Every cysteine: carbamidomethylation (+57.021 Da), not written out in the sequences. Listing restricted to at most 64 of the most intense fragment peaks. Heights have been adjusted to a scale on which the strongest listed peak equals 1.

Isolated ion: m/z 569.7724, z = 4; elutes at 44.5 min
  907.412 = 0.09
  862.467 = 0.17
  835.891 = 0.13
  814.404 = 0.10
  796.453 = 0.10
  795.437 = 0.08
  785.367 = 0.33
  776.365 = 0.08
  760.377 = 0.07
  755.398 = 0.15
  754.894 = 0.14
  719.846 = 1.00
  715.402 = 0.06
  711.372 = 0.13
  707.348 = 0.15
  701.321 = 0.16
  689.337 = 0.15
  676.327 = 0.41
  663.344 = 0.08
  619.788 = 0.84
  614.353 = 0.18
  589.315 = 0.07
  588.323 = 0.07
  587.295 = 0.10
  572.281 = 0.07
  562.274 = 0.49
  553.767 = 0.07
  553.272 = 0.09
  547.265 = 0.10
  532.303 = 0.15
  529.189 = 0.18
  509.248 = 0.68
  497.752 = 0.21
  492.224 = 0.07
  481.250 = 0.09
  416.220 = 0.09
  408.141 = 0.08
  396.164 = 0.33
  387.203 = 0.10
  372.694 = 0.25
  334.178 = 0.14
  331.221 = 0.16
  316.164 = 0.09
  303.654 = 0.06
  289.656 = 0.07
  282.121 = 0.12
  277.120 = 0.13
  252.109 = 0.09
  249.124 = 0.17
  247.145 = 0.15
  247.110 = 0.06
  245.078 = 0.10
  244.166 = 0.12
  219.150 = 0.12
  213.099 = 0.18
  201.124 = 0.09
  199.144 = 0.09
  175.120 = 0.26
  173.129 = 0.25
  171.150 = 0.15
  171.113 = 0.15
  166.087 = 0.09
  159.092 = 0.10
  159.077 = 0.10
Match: SGHNLPTMSIDEYLEEERR - 99%
Formula: C95H150N28O35S; Calculated mass: 2275.0539 Da; Precursor error: +2.9 ppm; Bond coverage: 13 of 18; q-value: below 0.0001; Protein: Chromosome 4, complete genome (FG09800.1, I1RZG0); Location: 280-298; Stretches of unproven order: S1-H3, L14-E17
Matched peaks:
  907.412 = 0.09 = b_9-H2O
  862.467 = 0.17 = unassigned
  835.891 = 0.13 = y_13++
  814.404 = 0.10 = y_6-NH3
  796.453 = 0.10 = unassigned
  795.437 = 0.08 = unassigned
  785.367 = 0.33 = y_12++
  776.365 = 0.08 = y_12-H2O++
  760.377 = 0.07 = unassigned
  755.398 = 0.15 = unassigned
  754.894 = 0.14 = unassigned
  719.846 = 1.00 = y_11++
  715.402 = 0.06 = unassigned
  711.372 = 0.13 = unassigned
  707.348 = 0.15 = b_7
  701.321 = 0.16 = b_18+++
  689.337 = 0.15 = b_7-H2O
  676.327 = 0.41 = y_10++
  663.344 = 0.08 = unassigned
  619.788 = 0.84 = y_9++
  614.353 = 0.18 = unassigned
  589.315 = 0.07 = unassigned
  588.323 = 0.07 = unassigned
  587.295 = 0.10 = unassigned
  572.281 = 0.07 = y_4-NH3
  562.274 = 0.49 = y_8++
  553.767 = 0.07 = y_8-NH3++
  553.272 = 0.09 = y_8-H2O++
  547.265 = 0.10 = unassigned
  532.303 = 0.15 = unassigned
  529.189 = 0.18 = unassigned
  509.248 = 0.68 = b_5
  497.752 = 0.21 = y_7++
  492.224 = 0.07 = b_5-NH3
  481.250 = 0.09 = a_5
  416.220 = 0.09 = y_6++
  408.141 = 0.08 = int. DEY
  396.164 = 0.33 = b_4
  387.203 = 0.10 = unassigned
  372.694 = 0.25 = unassigned
  334.178 = 0.14 = unassigned
  331.221 = 0.16 = y_2
  316.164 = 0.09 = unassigned
  303.654 = 0.06 = b_6++
  289.656 = 0.07 = unassigned
  282.121 = 0.12 = b_3
  277.120 = 0.13 = unassigned
  252.109 = 0.09 = int. HN
  249.124 = 0.17 = unassigned
  247.145 = 0.15 = unassigned
  247.110 = 0.06 = unassigned
  245.078 = 0.10 = int. DE
  244.166 = 0.12 = unassigned
  219.150 = 0.12 = unassigned
  213.099 = 0.18 = unassigned
  201.124 = 0.09 = int. SI
  199.144 = 0.09 = unassigned
  175.120 = 0.26 = y_1
  173.129 = 0.25 = int. SI-CO
  171.150 = 0.15 = unassigned
  171.113 = 0.15 = unassigned
  166.087 = 0.09 = unassigned
  159.092 = 0.10 = unassigned
  159.077 = 0.10 = unassigned

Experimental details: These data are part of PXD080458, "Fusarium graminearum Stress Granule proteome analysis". The sample is from Fusarium graminearum. Sample details: extract: stress granule-enriched fraction. Cleavage enzyme: trypsin. Instrument for these spectra: Q Exactive.